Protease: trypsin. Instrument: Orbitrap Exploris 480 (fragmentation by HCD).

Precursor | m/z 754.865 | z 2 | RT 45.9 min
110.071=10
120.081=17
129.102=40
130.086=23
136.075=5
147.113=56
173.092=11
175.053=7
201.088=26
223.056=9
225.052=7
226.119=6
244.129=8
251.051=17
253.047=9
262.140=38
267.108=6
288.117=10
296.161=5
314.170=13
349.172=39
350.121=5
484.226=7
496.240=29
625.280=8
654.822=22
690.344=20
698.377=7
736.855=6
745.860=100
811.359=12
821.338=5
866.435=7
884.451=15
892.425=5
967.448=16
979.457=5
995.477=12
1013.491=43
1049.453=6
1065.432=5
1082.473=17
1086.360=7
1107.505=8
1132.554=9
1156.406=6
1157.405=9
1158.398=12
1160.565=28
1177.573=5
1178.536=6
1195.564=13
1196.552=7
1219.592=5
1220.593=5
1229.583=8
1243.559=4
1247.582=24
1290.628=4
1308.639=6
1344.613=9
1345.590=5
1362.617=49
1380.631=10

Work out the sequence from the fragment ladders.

Precursor at m/z 754.865 and 2+, hence neutral mass 1507.715 Da.

y series, read from the C-terminus, starting from water plus a proton (19.018):
y1 147.113: +128.095 = K
y2 262.140: +115.027 = D
y3 349.172: +87.032 = S
y4 496.240: +147.068 = F
y5 625.280: +129.040 = E
y 811.359: +186.079 = a gap that may be W, or A + D, or E + G (this step gives no order)
y 967.448: +156.089 = R
y 1082.473: +115.025 = D
y 1195.564: +113.091 = L/I
y 1308.639: +113.075 = L/I
Whole peptide (MH+) minus the last y ion: 200.08 = a gap that may be A + E (this step gives no order)

b series, reading in from the N-terminus, initial value a proton (1.007):
b2 201.088: +200.081 = a gap that may be A + E (this step gives no order)
b3 314.170: +113.082 = L/I
b 698.377: +384.207 = an unread stretch
b 884.451: +186.074 = a gap that may be W, or A + D, or E + G (this step gives no order)
b 1013.491: +129.040 = E
b 1160.565: +147.074 = F
b 1247.582: +87.017 = S
b 1362.617: +115.035 = D
Final b -> MH+ less water: 128.10 = K

These steps get as far as <200.081>LLDR<186.074>EFSDK, leaving the gaps open. L is written for L/I.

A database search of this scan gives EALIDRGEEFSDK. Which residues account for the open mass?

EA accounts for the 200.081 gap (calc. 200.080).
GE accounts for the 186.074 gap (calc. 186.064).
The peptide's calculated mass is 1507.715 Da.

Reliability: firm
Peak annotations:
745.860,prec-H2O^2
147.113,y1
1362.617,b12
1013.491,b9
129.102,y1-H2O
349.172,y3
262.140,y2
496.240,y4
1160.565,b10
201.088,b2
1247.582,b11
130.086,y1-NH3
654.822,y11^2
690.344,y12^2
1082.473,y9
120.081,imm(F)
967.448,y8
884.451,b8
1195.564,y10
314.170,b3
995.477,b9-H2O
811.359,y7
173.092,a2
1344.613,b12-H2O
625.280,y5
1229.583,b11-H2O
244.129,y2-H2O
484.226,y8^2
866.435,b8-H2O
698.377,b6
1308.639,y11
1178.536,y10-NH3
296.161,b3-H2O
1345.590,b12-NH3
1065.432,y9-NH3
1220.593,a11+i
1219.592,a11
1290.628,y11-H2O